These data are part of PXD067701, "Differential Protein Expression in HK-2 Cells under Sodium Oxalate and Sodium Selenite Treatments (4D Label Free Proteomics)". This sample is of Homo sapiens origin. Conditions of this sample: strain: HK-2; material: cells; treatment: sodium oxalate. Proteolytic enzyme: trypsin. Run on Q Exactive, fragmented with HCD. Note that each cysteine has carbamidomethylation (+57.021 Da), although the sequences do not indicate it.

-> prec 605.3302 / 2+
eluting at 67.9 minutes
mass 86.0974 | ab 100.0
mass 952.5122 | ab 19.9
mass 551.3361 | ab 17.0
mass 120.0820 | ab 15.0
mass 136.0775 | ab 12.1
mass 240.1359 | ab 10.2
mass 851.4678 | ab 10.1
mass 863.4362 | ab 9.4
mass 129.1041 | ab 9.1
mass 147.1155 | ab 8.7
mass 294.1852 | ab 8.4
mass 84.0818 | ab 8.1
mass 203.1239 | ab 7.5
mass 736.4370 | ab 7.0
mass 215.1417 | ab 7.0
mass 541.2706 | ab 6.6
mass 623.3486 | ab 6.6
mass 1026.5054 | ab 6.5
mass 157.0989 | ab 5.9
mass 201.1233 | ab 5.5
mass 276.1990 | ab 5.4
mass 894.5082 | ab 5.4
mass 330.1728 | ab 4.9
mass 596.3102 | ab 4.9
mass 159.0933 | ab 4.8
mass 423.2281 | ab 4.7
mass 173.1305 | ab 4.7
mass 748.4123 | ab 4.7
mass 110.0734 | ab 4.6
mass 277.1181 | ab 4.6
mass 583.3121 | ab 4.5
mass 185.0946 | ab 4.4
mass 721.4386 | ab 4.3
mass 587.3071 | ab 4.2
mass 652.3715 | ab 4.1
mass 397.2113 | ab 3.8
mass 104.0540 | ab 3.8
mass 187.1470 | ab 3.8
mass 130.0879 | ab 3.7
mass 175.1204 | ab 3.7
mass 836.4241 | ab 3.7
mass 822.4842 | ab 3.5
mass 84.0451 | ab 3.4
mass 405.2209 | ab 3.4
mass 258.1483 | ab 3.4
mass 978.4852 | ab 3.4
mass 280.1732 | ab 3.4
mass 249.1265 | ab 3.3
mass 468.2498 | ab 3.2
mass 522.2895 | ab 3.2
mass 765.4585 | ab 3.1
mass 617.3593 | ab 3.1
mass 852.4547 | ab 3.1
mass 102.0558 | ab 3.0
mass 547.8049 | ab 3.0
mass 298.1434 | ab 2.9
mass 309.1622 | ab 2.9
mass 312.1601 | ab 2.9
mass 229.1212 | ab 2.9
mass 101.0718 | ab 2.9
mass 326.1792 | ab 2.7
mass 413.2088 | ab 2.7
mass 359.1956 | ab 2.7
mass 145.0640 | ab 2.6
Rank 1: KELSETLDFK (confidence 98%)
Modified residues: none
Molecular formula: C54H88N12O19
Precursor mass error: +14.0 ppm
Intensity explained: 52%
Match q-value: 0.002
Protein's organism: Homo sapiens
Order taken from the database: K1-E2, L3-E5, L7-D8
What each peak is:
84.0451: imm(E-H2O)
84.0818: imm(K-NH3)
86.0974: imm(L/I)
102.0558: imm(E)
120.0820: imm(F)
129.1041: y1-H2O
130.0879: y1-NH3
147.1155: y1
187.1470: internal TL-CO
215.1417: internal TL
229.1212: internal LD
240.1359: b2-H2O
258.1483: b2
294.1852: y2
312.1601: internal ELS-H2O
330.1728: internal ELS
468.2498: y8-NH3++
522.2895: y4
587.3071: b5
623.3486: y5
952.5122: y8